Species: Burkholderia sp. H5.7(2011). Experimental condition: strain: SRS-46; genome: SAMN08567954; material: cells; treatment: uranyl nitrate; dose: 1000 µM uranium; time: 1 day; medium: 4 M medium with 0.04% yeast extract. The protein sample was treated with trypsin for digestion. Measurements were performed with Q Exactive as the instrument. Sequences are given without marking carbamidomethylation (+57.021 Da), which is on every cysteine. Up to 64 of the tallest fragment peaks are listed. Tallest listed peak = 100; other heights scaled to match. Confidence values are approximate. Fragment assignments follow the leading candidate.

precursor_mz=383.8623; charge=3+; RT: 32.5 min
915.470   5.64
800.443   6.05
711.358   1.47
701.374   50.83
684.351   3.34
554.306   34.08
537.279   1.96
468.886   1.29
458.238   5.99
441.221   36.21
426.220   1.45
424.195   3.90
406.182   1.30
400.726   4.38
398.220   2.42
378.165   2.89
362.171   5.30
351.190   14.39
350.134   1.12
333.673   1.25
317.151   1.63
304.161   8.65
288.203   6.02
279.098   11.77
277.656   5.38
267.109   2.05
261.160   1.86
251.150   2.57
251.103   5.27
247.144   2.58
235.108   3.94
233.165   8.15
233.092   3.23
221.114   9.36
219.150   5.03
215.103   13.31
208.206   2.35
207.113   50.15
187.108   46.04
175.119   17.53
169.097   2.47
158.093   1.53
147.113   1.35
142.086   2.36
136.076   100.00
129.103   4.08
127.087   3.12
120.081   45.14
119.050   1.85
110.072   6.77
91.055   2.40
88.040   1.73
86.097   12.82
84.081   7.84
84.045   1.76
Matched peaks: {"y_1 +R": 175.12, "y_2 +E": 304.16, "y_3 +H": 441.22, "y_3^2": 221.11, "y_4 +L": 554.31, "y_4^2": 277.66, "y_5 +F": 701.37, "y_5^2": 351.19, "y_6 +V": 800.44, "y_6^2": 400.73, "y_7 +D": 915.47, "y_7^2": 458.24, "b_2 +AY": 235.11, "b_3 +D": 350.13, "y_1-NH3": 158.09, "y_3-NH3": 424.20, "y_4-NH3": 537.28, "y_5-NH3": 684.35, "a_2": 207.11, "int(DV-CO)": 187.11, "int(DV)": 215.10, "int(VF-CO)": 219.15, "int(FL-CO)": 233.17, "int(VF)": 247.14, "int(YD-CO)": 251.10, "int(LH)": 251.15, "int(FL)": 261.16, "int(HE)": 267.11, "int(YD)": 279.10, "int(DVF)": 362.17, "int(YDV)": 378.17, "int(FLH)": 398.22, "imm. E-H2O": 84.05, "imm. L/I": 86.10, "imm. D": 88.04, "imm. H": 110.07, "imm. F": 120.08, "imm. Y": 136.08}
What it could be: {"AYDVFLHER": 0.99}
Mods: none | Molecular formula: C53H76N14O15 | Bonds covered: 7 of 8 | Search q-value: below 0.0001